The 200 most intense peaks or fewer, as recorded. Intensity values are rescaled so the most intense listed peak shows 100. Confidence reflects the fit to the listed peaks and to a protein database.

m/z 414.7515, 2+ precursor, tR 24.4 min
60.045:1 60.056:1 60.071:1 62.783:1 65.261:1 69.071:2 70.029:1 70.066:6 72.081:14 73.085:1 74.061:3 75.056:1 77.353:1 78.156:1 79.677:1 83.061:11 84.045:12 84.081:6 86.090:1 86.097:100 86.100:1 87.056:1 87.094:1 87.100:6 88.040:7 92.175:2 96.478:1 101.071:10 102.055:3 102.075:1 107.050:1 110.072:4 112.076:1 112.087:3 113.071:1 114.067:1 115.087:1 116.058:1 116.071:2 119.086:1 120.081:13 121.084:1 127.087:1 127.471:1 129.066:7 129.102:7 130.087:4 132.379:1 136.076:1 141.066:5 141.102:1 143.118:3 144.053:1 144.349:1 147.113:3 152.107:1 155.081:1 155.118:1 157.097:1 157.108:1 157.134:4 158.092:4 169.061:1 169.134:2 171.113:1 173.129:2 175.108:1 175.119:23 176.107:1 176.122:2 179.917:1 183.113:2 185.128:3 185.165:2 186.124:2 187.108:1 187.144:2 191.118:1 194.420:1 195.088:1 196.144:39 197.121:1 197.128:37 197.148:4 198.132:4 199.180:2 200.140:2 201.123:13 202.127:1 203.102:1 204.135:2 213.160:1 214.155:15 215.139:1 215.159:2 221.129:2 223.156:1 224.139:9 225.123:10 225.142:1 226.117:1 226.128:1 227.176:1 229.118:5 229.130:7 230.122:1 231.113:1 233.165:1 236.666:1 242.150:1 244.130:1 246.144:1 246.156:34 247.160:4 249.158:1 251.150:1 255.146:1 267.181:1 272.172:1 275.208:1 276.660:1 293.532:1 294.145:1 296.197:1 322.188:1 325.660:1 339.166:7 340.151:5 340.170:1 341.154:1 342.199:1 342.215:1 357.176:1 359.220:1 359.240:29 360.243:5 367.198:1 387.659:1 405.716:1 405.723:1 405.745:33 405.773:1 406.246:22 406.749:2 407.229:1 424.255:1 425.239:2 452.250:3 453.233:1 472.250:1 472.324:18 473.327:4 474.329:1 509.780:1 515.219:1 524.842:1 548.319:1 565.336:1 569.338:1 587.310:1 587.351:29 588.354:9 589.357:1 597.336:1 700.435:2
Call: QLDLIAR
Assignment confidence: moderate, 65%
Other candidates: QLDILAR - very low, 35%
Measured neutral mass: 827.488 Da
Fragment annotation (best match): 84.045 [Q-NH3 immonium], 86.097 [L/I immonium], 88.040 [D immonium], 101.071 [a1], 102.075 [a1+i], 112.087 [R-NH3 immonium], 157.108 [y1-H2O], 157.134 [internal IA-CO], 158.092 [y1-NH3], 175.119 [y1], 176.122 [y1+i], 185.128 [internal IA], 199.180 [internal LI-CO], 201.123 [internal LD-CO], 202.127 [internal LD-CO+i], 214.155 [a2], 215.159 [a2+i], 224.139 [b2-H2O], 225.123 [b2-NH3], 225.142 [b2-H2O+i], 226.128 [b2-NH3+i], 227.176 [internal LI], 229.118 [internal LD], 229.130 [y2-NH3], 230.122 [internal LD+i], 236.666 [y4(2+)], 242.150 [b2], 246.156 [y2], 247.160 [y2+i], 339.166 [b3-H2O], 340.151 [b3-NH3], 340.170 [b3-H2O+i], 341.154 [b3-NH3+i], 342.215 [y3-NH3], 357.176 [b3], 359.240 [y3], 360.243 [y3+i], 405.745 [parent-H2O(2+)], 406.246 [parent-H2O(2+)+i], 406.749 [parent-H2O(2+)+2i], 452.250 [b4-H2O], 453.233 [b4-NH3], 472.324 [y4], 473.327 [y4+i], 474.329 [y4+2i], 565.336 [b5-H2O], 569.338 [y5-H2O], 587.351 [y5], 588.354 [y5+i], 589.357 [y5+2i], 700.435 [y6]

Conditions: The sample derives from Aliivibrio salmonicida LFI1238. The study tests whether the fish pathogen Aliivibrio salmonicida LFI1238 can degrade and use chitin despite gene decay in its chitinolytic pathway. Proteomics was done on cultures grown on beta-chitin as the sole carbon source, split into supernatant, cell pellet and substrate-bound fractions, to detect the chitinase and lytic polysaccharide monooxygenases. Experimental condition: strain: LFI1238; medium: minimal medium with 1% beta-chitin as sole carbon source; time: mid-exponential phase. Peptides were generated by digestion with trypsin. For these measurements the instrument was Q Exactive and fragmentation was done by HCD.